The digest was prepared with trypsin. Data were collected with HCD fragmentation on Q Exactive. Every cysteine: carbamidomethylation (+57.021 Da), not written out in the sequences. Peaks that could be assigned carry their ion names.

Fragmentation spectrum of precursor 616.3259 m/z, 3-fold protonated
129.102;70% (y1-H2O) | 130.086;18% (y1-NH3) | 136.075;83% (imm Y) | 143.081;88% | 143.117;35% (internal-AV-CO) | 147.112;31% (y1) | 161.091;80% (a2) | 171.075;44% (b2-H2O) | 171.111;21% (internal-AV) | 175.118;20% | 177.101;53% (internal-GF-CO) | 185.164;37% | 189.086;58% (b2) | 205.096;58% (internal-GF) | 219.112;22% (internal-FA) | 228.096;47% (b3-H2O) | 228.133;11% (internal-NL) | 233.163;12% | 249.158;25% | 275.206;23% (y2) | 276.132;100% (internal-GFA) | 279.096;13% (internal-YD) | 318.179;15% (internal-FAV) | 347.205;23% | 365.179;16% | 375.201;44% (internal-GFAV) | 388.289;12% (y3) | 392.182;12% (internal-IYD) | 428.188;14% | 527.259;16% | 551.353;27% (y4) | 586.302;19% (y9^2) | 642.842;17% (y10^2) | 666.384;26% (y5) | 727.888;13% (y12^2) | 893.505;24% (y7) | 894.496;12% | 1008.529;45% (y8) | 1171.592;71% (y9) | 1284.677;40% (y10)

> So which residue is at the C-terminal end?
The residue is lysine (K).

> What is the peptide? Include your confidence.
1) STGFAVIYDNLDYLKK - 99%

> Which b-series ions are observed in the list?
b2.